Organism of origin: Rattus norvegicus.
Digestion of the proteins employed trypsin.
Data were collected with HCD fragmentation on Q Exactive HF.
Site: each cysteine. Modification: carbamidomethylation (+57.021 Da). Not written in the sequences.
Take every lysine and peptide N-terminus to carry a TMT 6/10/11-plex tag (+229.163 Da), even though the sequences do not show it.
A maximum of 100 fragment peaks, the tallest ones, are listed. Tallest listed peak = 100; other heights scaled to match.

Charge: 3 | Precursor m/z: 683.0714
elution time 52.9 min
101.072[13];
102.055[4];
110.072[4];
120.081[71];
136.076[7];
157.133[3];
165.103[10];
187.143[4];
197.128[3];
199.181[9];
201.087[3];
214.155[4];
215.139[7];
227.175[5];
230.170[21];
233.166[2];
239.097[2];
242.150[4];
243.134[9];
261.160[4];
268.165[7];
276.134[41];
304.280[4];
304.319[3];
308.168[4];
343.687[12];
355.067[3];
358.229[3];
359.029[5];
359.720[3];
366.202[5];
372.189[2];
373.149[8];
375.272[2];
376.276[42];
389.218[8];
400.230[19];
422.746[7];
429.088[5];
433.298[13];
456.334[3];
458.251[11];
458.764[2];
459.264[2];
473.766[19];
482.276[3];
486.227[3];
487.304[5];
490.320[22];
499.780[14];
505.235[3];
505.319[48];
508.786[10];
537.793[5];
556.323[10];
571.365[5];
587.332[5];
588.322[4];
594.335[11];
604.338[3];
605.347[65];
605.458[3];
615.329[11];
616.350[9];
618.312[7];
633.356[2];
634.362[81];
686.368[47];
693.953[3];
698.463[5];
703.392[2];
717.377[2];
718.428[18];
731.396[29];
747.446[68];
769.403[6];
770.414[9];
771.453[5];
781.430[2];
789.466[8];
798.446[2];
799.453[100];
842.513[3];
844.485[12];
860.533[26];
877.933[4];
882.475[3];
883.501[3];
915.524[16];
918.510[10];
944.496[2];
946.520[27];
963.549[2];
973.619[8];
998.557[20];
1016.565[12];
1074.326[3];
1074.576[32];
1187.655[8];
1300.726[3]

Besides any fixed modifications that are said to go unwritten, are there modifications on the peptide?
No modifications to list.

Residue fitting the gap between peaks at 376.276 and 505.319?
The spacing of 129.043 matches glutamate (E), whose residue mass is 129.043.

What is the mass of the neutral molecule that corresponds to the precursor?
Applying (m/z − 1.00728) × 3 yields 2046.192 Da.

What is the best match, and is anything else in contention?
QQEALFQLLIEEK - 90%

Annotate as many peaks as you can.
Imm-Q	101.072
Imm-E	102.055
Imm-F	120.081
int LL-CO	199.181
int EA	201.087
int QL-CO	214.155
int IE-CO	215.139
int LL	227.175
tag ion	230.170
int LF-CO	233.166
int QL	242.150
int IE	243.134
int LF	261.160
int FQ	276.134
b1	358.229
y1	376.276
int LFQ	389.218
y2	505.319
a3	587.332
b3	615.329
y3-H2O	616.350
y3	634.362
b4	686.368
y4	747.446
a5	771.453
b5	799.453
y5-H2O	842.513
y5	860.533
b6	946.520
y6	973.619
b7	1074.576
b8	1187.655

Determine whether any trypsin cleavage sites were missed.
Zero missed sites.